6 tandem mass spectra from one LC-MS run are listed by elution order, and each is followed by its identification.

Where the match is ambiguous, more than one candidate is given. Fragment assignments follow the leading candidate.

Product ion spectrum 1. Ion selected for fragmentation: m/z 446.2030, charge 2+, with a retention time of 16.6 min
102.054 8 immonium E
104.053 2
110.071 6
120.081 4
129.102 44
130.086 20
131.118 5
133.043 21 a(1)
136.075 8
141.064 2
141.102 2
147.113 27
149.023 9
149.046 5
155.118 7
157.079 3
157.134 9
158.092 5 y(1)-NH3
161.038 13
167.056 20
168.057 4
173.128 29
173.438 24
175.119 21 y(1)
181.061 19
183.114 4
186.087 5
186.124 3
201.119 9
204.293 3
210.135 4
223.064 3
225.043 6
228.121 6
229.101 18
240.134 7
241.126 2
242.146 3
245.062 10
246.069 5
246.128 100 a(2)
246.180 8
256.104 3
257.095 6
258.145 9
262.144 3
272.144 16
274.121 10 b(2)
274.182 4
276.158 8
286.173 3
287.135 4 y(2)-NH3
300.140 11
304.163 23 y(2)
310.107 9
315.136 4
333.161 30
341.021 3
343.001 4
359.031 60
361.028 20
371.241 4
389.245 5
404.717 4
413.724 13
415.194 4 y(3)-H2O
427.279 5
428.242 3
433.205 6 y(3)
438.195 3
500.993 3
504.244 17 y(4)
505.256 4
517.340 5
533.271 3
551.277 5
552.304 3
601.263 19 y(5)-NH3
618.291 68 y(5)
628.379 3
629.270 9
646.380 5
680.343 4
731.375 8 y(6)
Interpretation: C[+57.0215]INAEER
Reliability: very strong
Alternatives: none
Elemental formula: C34H58N12O14S
Explained intensity: 33%
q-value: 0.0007

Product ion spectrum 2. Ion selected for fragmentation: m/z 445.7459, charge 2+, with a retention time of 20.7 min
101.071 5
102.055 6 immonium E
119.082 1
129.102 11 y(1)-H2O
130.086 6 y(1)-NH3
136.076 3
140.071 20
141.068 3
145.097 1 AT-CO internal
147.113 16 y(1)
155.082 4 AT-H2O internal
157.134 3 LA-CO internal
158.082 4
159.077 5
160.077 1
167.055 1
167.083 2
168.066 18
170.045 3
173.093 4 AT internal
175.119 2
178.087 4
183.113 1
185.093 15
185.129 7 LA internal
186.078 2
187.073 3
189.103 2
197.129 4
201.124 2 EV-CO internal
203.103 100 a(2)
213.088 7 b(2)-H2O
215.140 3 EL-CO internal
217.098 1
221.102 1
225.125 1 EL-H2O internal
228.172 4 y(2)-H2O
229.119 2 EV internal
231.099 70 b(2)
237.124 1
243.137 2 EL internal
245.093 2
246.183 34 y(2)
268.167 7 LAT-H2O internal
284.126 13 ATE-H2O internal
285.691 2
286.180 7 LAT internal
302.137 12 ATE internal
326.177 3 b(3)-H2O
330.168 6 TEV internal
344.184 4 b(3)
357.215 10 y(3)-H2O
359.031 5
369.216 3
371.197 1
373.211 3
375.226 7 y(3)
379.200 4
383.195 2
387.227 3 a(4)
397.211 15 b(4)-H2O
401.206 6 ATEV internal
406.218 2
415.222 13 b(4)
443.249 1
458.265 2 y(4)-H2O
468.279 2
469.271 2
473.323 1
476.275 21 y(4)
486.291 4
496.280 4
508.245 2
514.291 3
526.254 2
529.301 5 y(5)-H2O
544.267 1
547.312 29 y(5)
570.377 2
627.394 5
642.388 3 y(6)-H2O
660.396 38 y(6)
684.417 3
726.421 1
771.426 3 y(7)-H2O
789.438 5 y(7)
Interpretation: TELATEVK
Reliability: very strong
Alternatives: none
Elemental formula: C38H67N9O15
Explained intensity: 75%
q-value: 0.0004

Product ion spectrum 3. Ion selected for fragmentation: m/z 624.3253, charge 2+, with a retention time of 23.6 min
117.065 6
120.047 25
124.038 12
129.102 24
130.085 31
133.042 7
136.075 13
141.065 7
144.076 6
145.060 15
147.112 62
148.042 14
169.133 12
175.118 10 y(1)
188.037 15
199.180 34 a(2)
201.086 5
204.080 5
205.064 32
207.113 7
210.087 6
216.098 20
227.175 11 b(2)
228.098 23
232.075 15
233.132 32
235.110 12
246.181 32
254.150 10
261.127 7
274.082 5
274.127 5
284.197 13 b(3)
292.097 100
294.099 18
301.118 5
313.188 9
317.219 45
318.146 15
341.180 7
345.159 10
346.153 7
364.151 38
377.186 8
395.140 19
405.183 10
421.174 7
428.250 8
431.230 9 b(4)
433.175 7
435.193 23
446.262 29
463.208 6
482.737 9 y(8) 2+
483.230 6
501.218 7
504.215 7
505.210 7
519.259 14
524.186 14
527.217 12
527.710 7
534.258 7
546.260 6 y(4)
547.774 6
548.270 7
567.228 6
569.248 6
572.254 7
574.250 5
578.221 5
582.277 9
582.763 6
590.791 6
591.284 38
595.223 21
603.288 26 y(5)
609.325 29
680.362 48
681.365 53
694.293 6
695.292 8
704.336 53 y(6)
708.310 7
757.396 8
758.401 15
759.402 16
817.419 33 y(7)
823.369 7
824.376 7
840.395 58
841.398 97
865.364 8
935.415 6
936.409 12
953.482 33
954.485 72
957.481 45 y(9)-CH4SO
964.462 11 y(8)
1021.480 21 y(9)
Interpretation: ILGM[+15.9949]ITGNQER
Reliability: strong
Alternatives: none
Elemental formula: C51H90N16O18S
Explained intensity: 15%
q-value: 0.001

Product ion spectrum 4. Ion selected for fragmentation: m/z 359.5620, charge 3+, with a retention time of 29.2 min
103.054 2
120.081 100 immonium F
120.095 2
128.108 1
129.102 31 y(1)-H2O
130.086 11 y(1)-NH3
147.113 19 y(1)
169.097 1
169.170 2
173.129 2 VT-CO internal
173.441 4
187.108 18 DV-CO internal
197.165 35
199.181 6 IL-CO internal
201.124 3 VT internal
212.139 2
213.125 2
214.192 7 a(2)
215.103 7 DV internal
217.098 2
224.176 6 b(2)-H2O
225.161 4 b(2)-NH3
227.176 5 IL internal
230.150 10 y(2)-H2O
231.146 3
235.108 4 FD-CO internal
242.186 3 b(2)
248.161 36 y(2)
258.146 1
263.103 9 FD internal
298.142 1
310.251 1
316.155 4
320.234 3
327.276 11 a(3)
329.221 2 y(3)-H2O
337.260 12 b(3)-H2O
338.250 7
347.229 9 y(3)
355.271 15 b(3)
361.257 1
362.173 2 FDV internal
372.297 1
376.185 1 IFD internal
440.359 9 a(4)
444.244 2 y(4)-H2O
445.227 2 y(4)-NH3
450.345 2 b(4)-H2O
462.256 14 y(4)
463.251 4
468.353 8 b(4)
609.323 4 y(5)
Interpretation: KILIFDVTK
Reliability: very strong
Alternatives: none
Elemental formula: C52H89N11O13
Explained intensity: 83%
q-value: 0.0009

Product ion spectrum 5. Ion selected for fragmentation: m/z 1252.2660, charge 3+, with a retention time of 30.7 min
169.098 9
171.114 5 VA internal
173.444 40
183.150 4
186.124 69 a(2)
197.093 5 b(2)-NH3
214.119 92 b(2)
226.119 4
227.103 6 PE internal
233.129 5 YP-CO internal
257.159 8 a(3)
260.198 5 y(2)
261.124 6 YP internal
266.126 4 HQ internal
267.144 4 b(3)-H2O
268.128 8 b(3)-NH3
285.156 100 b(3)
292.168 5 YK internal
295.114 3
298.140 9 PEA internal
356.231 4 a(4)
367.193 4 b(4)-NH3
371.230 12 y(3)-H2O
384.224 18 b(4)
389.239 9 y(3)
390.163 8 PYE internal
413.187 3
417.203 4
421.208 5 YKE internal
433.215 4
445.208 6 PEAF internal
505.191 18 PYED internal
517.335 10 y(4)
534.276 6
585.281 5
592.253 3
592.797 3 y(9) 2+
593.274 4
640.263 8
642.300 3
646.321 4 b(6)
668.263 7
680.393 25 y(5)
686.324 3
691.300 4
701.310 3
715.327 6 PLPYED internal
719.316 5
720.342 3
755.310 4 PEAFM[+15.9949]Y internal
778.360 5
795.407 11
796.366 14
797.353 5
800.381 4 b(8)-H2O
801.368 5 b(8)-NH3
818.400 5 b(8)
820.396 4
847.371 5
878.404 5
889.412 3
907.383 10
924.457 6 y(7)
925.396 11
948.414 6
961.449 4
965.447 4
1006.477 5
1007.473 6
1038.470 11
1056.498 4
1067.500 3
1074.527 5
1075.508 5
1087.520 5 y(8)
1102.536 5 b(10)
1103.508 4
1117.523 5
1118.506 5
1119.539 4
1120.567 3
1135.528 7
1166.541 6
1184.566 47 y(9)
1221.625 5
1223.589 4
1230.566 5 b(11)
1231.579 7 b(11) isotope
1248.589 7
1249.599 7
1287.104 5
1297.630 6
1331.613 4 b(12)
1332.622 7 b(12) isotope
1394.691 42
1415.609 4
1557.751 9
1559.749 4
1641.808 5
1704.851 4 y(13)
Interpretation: NVAVFDTAFHQTM[+15.9949]KPEAFM[+15.9949]YPLPYEDYKELK
Reliability: very strong
Alternatives: none
Elemental formula: C174H252N38O51S2
Explained intensity: 60%
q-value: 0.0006

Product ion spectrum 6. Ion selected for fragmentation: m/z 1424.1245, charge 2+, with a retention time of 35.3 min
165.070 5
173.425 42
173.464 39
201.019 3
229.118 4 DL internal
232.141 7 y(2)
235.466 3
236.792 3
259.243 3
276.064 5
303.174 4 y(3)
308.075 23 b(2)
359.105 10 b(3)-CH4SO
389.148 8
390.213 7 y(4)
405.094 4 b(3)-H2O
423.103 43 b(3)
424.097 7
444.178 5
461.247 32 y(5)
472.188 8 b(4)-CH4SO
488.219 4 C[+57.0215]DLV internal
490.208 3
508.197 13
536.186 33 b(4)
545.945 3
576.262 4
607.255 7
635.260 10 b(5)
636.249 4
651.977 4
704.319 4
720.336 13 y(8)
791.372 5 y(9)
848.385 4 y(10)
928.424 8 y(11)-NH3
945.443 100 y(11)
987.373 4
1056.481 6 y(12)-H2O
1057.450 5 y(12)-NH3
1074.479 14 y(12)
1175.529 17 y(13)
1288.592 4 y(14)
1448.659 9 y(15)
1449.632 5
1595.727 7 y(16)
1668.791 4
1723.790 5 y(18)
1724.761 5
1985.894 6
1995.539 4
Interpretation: M[+15.9949]C[+57.0215]DLVLDGGFGAFC[+57.0215]LTEPGAGSDASAGR
Reliability: very strong
Alternatives: none
Elemental formula: C118H183N33O43S3
Explained intensity: 67%
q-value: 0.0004

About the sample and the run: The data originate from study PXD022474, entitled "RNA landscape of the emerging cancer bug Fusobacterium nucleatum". Organism(s): Fusobacterium nucleatum subsp. nucleatum ATCC 23726. Conditions of this sample: strain: ATCC 23726. Protein digestion was performed with trypsin. Instrument = Orbitrap Fusion; fragmentation = HCD.